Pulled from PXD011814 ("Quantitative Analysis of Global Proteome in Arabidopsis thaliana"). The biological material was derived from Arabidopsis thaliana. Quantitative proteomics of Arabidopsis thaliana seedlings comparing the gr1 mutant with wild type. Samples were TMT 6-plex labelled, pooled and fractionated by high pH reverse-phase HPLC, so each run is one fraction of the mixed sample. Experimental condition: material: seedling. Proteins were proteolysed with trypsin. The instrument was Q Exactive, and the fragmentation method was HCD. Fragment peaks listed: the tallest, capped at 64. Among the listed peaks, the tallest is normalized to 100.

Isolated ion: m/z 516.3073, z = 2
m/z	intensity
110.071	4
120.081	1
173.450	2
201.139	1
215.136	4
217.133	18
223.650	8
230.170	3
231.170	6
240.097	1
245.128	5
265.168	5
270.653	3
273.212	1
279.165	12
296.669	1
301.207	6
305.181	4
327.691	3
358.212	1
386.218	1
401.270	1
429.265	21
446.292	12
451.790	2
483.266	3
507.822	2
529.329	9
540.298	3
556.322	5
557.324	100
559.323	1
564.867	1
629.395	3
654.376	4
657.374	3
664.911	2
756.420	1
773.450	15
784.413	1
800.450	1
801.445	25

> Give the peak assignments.
y2	231.170
b1	301.207
b2	429.265
b3	557.324
b4	654.376
b5	801.445
b3-NH3	540.298
b5-NH3	784.413
a1	273.212
a2	401.270
a3	529.329
a5	773.450
int PF-CO	217.133
int PF	245.128
int PFI	358.212
F immonium	120.081
whole tag	230.170

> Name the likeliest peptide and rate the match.
[TMT6plex]-AQQPFIV
Probability correct: 98%

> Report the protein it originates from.
Alkaline/neutral invertase E, chloroplastic (INVE, Q9FK88), residues 611 to 617; it is shared, with other genes numbering 2.

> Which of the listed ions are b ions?
b1, b2, b3, b4 and b5.

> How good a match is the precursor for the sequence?
Expected m/z 516.3080; deviation -1.3 ppm.